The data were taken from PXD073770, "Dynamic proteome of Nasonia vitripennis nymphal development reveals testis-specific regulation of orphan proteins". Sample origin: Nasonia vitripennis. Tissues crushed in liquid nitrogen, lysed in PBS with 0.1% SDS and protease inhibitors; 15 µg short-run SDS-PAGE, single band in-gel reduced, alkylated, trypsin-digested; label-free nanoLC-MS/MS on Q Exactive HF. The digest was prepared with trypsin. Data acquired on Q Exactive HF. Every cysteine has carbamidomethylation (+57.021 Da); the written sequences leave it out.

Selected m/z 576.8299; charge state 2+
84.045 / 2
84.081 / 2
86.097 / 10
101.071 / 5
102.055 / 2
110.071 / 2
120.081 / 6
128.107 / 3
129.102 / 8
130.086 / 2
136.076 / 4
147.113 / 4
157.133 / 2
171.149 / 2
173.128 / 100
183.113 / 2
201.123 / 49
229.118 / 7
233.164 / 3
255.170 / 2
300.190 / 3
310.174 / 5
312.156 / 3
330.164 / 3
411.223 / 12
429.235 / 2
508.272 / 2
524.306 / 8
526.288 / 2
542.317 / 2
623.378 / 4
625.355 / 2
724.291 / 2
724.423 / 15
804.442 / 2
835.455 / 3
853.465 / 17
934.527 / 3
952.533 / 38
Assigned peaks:
| m/z | ion |
|---|---|
| 84.045 | immonium E-H2O |
| 84.081 | immonium K-NH3 |
| 86.097 | immonium L/I |
| 102.055 | immonium E |
| 129.102 | y1-H2O |
| 130.086 | y1-NH3 |
| 136.076 | immonium Y |
| 147.113 | y1 |
| 173.128 | a2 |
| 183.113 | b2-H2O |
| 201.123 | b2 |
| 229.118 | internal-VE |
| 300.190 | b3 |
| 310.174 | y2 |
| 312.156 | internal-VET-H2O |
| 330.164 | internal-VET |
| 411.223 | y3 |
| 429.235 | b4 |
| 524.306 | y4 |
| 623.378 | y5 |
| 724.423 | y6 |
| 835.455 | y7-H2O |
| 853.465 | y7 |
| 934.527 | y8-H2O |
| 952.533 | y8 |
Assignment: TVVETVLTYK
Assignment confidence: 99%
Formula: C53H89N11O17
Monoisotopic mass: 1151.6438 Da
Explained intensity: 90%
Bond coverage: 8 of 9
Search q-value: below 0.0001
Source protein: Apolipophorins (100120378, A0A7M7G5E8)
Location: 254-263
Protein's organism: Nasonia vitripennis
Order not shown by the fragments: T1-V2